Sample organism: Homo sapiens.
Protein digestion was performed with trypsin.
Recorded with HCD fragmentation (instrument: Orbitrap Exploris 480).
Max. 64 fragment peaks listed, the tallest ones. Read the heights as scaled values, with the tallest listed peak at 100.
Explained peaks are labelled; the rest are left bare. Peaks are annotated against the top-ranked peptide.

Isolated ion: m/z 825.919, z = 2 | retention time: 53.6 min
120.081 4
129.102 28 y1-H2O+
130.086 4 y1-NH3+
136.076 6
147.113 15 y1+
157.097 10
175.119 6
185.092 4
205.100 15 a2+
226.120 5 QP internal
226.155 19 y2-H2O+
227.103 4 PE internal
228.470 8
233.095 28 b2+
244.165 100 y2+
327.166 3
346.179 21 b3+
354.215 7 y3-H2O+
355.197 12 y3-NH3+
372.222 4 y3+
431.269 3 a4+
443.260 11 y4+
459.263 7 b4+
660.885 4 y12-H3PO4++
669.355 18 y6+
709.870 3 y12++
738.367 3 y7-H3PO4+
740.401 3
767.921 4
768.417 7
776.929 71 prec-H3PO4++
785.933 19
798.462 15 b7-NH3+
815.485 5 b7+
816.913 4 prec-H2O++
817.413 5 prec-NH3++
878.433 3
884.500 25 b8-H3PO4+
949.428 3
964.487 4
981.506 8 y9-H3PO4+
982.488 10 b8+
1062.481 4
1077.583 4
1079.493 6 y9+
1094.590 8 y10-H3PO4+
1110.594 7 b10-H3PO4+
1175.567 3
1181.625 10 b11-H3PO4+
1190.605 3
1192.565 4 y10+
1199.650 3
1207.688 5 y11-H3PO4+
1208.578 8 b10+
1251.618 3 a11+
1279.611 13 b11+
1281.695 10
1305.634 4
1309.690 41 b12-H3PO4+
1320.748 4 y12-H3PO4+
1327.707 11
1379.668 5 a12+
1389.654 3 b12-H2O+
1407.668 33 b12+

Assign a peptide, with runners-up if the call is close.
TMLLLSRS(ph)PEAQPK
Confidence: 0.95